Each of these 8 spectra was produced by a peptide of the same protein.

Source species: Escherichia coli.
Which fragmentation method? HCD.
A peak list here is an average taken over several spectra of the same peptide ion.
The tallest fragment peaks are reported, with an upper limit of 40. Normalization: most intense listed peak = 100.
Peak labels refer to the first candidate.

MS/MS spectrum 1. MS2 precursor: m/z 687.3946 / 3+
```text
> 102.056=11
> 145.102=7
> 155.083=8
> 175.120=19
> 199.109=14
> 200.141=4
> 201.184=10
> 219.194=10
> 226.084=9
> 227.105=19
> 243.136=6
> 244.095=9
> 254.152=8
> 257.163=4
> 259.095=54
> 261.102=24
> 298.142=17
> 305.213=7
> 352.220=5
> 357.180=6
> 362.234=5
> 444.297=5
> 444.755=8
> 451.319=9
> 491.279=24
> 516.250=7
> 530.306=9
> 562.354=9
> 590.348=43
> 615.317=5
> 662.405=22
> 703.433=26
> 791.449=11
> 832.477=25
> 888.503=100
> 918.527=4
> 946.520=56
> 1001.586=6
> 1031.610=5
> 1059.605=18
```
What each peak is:
175.120,y1 +R
444.297,y4 +AVV
662.405,y6 +AF
791.449,y7 +E
888.503,y8 +P
444.755,y8++
1001.586,y9 +I
362.234,b1 +[iTRAQ8plex]-G
491.279,b2 +E
590.348,b3 +V
703.433,b4 +L
832.477,b5 +E
946.520,b6 +N
1059.605,b7 +L
257.163,y2-NH3
562.354,a3
918.527,a6
1031.610,a7
199.109,int(PE-CO)
226.084,int(EN-H2O)
227.105,int(PE)
243.136,int(LE)
244.095,int(EN)
298.142,int(PEA)
357.180,int(LEN)
516.250,int(PEAFA)
615.317,int(PEAFAV)
102.056,imm(E)
305.213,cleaved tag
Putative peptide: [iTRAQ8plex]-GEVLENLIPEAFAVVR (very high)

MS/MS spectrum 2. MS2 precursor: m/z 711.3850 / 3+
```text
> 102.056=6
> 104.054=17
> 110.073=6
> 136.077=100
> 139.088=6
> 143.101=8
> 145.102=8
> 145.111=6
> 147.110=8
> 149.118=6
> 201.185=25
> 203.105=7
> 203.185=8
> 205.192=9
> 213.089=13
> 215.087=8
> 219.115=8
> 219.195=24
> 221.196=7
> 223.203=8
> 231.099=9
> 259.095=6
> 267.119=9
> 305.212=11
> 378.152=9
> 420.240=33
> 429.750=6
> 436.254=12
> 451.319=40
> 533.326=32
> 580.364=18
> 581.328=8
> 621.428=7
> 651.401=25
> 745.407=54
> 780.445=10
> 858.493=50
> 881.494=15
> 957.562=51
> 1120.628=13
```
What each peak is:
451.319,y1 +K[iTRAQ8plex]
580.364,y2 +E
651.401,y3 +A
780.445,y4 +E
881.494,y5 +T
420.240,b1 +[iTRAQ8plex]-D
533.326,b2 +L
745.407,b4 +PD
858.493,b5 +L
957.562,b6 +V
1120.628,b7 +Y
203.105,int(TE-CO)
213.089,int(PD)
231.099,int(TE)
102.056,imm(E)
104.054,imm(M)
136.077,imm(Y)
305.212,cleaved tag
Putative peptide: [iTRAQ8plex]-DLPDLVYMTEAEK[iTRAQ8plex] (very high)

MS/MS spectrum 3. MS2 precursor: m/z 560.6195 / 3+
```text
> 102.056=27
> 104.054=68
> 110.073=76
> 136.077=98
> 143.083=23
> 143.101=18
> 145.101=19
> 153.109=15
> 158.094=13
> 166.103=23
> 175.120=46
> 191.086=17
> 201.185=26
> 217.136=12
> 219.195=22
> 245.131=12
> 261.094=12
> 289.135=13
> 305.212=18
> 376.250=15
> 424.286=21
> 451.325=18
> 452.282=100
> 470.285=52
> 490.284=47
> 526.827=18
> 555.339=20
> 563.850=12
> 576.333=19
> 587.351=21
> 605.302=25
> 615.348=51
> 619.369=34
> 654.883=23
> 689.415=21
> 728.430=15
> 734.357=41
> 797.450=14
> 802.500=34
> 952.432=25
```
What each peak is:
175.120,y1 +R
490.284,y4 +ALM
605.302,y5 +D
734.357,y6 +E
952.432,y8 +SM
452.282,b1 +[iTRAQ8plex]-F
615.348,b2 +Y
728.430,b3 +L
158.094,y1-NH3
289.135,y2-NH3
797.450,b4-H2O
424.286,a1
587.351,a2
217.136,int(LM-CO)
245.131,int(LM)
261.094,int(ME)
102.056,imm(E)
104.054,imm(M)
136.077,imm(Y)
305.212,cleaved tag
Putative peptide: [iTRAQ8plex]-FYLSMEDALMR (very high)

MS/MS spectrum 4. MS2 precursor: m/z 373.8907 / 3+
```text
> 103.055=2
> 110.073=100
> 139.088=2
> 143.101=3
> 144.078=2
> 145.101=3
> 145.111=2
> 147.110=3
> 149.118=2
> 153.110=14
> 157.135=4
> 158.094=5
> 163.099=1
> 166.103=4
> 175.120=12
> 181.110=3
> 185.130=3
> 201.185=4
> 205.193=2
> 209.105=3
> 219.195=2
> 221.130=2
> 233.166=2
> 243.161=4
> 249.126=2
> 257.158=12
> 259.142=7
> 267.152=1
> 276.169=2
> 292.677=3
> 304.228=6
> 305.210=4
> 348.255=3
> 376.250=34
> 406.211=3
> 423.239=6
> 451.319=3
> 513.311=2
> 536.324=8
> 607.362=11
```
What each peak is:
175.120,y1 +R
276.169,y2 +T
423.239,y3 +F
536.324,y4 +L
607.362,y5 +A
376.250,b1 +[iTRAQ8plex]-A
513.311,b2 +H
257.158,b2++
292.677,b3++ +A
158.094,y1-NH3
259.142,y2-NH3
406.211,y3-NH3
348.255,a1
157.135,int(AL-CO)
181.110,int(HA-CO)
185.130,int(AL)
209.105,int(HA)
221.130,int(FT-CO)
249.126,int(FT)
110.073,imm(H)
305.210,cleaved tag
Putative peptide: [iTRAQ8plex]-AHALFTR (very high)

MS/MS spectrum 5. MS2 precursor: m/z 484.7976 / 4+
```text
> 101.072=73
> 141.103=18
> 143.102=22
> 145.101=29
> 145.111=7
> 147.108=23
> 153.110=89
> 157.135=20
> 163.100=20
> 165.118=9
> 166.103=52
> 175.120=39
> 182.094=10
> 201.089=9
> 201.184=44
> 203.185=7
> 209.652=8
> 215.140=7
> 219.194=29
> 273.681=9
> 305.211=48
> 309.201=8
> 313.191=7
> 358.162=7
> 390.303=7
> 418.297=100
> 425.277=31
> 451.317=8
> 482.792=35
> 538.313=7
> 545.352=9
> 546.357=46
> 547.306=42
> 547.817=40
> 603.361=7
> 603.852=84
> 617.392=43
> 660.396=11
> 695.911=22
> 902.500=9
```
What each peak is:
175.120,y1 +R
425.277,y4++ +IK[iTRAQ8plex]E
482.792,y5++ +D
547.306,y6++ +E
603.852,y7++ +I
660.396,y8++ +I
695.911,y9++ +A
418.297,b1 +[iTRAQ8plex]-I
546.357,b2 +Q
617.392,b3 +A
538.313,y6-H2O++
390.303,a1
313.191,int(QAI)
358.162,int(IED)
101.072,imm(Q)
305.211,cleaved tag
547.817,y6++ M+1
Putative peptide: [iTRAQ8plex]-IQAIIEDIK[iTRAQ8plex]ER (very high)

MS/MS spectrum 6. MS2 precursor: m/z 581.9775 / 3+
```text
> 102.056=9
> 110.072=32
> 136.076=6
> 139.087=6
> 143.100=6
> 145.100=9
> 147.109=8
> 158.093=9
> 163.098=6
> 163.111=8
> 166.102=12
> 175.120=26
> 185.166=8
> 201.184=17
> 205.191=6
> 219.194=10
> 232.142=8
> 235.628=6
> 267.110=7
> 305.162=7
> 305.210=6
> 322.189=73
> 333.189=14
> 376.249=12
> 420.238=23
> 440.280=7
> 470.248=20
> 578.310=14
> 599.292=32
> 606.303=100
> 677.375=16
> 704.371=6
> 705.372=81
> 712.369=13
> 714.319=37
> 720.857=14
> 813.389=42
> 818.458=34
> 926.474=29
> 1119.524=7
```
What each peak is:
175.120,y1 +R
232.142,y2 +G
333.189,y3 +T
470.248,y4 +H
235.628,y4++
599.292,y5 +E
714.319,y6 +D
813.389,y7 +V
926.474,y8 +I
420.238,b1 +[iTRAQ8plex]-D
606.303,b3 +GE
705.372,b4 +V
818.458,b5 +I
158.093,y1-NH3
578.310,a3
677.375,a4
267.110,int(EH)
102.056,imm(E)
110.072,imm(H)
305.210,cleaved tag
Putative peptide: [iTRAQ8plex]-DGEVIIVDEHTGR (very high)

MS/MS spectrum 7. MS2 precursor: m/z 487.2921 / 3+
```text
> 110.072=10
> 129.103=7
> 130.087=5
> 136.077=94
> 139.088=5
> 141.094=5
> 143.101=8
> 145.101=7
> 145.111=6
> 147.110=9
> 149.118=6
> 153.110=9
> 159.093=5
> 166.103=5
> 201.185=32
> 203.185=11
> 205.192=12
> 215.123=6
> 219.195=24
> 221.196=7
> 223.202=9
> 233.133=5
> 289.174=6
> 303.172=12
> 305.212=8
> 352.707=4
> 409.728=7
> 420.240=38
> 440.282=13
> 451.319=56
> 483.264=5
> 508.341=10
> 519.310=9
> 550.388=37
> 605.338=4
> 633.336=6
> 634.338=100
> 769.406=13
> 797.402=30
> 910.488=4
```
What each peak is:
451.319,y1 +K[iTRAQ8plex]
550.388,y2 +V
420.240,b1 +[iTRAQ8plex]-D
519.310,b2 +V
634.338,b3 +D
797.402,b4 +Y
910.488,b5 +I
769.406,a4
136.077,imm(Y)
305.212,cleaved tag
Putative peptide: [iTRAQ8plex]-DVDYIVK[iTRAQ8plex] (very high)

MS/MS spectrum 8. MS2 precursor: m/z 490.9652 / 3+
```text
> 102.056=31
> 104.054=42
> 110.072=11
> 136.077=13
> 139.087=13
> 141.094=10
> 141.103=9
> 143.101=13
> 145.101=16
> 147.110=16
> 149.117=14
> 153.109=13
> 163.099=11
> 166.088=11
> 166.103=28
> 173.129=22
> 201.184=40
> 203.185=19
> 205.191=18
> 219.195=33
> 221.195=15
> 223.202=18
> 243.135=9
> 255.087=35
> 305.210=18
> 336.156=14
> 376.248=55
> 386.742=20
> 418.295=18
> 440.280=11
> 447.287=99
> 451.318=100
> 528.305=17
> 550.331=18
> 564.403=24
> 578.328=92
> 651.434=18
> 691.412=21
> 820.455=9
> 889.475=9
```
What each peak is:
451.318,y1 +K[iTRAQ8plex]
564.403,y2 +L
651.434,y3 +S
376.248,b1 +[iTRAQ8plex]-A
447.287,b2 +A
578.328,b3 +M
691.412,b4 +L
820.455,b5 +E
889.475,b6-H2O
550.331,a3
243.135,int(LE)
102.056,imm(E)
104.054,imm(M)
305.210,cleaved tag
Putative peptide: [iTRAQ8plex]-AAMLESLK[iTRAQ8plex] (very high)

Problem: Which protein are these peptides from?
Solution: Protein translocase subunit SecA (secA, P10408).

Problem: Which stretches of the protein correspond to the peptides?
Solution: GEVLENLIPEAFAVVR (57-72), AHALFTR (316-322), DVDYIVK (323-329), DGEVIIVDEHTGR (330-342), DLPDLVYMTEAEK (422-434), IQAIIEDIKER (435-445), FYLSMEDALMR (586-596), AAMLESLK (812-819).

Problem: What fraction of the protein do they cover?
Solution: 10% of the sequence (86 out of 901 residues).